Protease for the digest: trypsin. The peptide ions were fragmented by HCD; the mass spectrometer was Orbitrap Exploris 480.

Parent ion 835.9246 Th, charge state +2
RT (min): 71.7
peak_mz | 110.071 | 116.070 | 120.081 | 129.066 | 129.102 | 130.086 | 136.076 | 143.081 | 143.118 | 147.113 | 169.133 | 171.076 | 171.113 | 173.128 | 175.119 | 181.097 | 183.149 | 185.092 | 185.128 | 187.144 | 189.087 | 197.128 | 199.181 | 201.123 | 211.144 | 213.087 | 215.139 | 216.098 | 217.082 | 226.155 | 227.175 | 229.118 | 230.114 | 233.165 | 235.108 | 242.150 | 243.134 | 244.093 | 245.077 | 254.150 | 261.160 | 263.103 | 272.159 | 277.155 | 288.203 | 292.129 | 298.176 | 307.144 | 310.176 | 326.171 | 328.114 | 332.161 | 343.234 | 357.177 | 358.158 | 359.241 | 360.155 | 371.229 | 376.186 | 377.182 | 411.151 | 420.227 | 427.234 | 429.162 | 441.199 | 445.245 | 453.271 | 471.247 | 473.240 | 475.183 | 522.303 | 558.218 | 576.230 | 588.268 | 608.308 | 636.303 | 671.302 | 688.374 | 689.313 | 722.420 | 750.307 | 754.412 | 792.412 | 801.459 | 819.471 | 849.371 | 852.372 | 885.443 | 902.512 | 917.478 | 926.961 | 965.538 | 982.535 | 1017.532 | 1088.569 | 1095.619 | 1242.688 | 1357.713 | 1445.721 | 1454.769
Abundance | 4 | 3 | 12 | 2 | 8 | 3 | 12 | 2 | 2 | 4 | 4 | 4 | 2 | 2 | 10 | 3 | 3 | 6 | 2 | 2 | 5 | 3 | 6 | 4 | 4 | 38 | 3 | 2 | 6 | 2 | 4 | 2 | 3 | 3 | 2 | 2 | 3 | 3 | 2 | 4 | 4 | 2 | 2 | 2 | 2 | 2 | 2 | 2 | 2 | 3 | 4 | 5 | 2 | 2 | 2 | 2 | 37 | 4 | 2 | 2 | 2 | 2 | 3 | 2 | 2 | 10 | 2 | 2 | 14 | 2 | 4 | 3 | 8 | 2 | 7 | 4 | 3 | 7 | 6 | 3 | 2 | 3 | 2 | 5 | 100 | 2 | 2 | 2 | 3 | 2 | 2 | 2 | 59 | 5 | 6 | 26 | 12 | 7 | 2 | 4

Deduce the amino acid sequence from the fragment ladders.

The precursor at m/z 835.9246 with charge 2+ has a neutral mass of 1669.835 Da.

y ladder from the C-terminus, baseline water + proton = 19.018:
y1 175.119: +156.101 = R
y2 288.203: +113.084 = L/I
y3 359.241: +71.038 = A
y4 522.303: +163.062 = Y
y6 722.420: +200.117 = perhaps L/I + S, or T + V (order unknown)
y7 819.471: +97.051 = P
y8 982.535: +163.064 = Y
y9 1095.619: +113.084 = L/I
y10 1242.688: +147.069 = F
y11 1357.713: +115.025 = D
y12 1454.769: +97.056 = P
Subtracting the last y ion from MH+: 216.07 = perhaps D + T, or E + S (order unknown)

Series: b; read from: N-terminus; start: a proton (1.007):
b2 217.082: +216.075 = perhaps D + T, or E + S (order unknown)
b4 429.162: +212.080 = perhaps D + P (order unknown)
b5 576.230: +147.068 = F
b6 689.313: +113.083 = L/I
b7 852.372: +163.059 = Y

So far the sequence reads {216.075}PDFLYP{200.117}YALR, with masses in place of the unread parts. Mass does not tell L from I, so L stands for either.

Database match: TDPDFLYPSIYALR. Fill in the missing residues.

TD weighs 216.075, for the gap of 216.075.
SI weighs 200.116, for the gap of 200.117.
Its calculated mass is 1669.835 Da, and the precursor gives 1669.835.

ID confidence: 99%
Interpreted peaks: 175.119 y(1); 288.203 y(2); 359.241 y(3); 522.303 y(4); 722.420 y(6); 819.471 y(7); 982.535 y(8); 1095.619 y(9); 1242.688 y(10); 1357.713 y(11); 1454.769 y(12); 217.082 b(2); 429.162 b(4); 576.230 b(5); 689.313 b(6); 852.372 b(7); 801.459 y(7)-H2O; 411.151 b(4)-H2O; 558.218 b(5)-H2O; 671.302 b(6)-H2O; 189.087 a(2); 173.128 int SI-CO; 185.092 int PS; 185.128 int AL; 201.123 int SI; 213.087 int DP; 233.165 int FL-CO; 235.108 int YA; 261.160 int FL; 263.103 int DF; 277.155 int LY; 298.176 int PSI; 328.114 int DPD; 360.155 int PDF; 376.186 int DFL; 473.240 int PDFL; 475.183 int DPDF; 636.303 int PDFLY; 120.081 imm. F; 136.076 imm. Y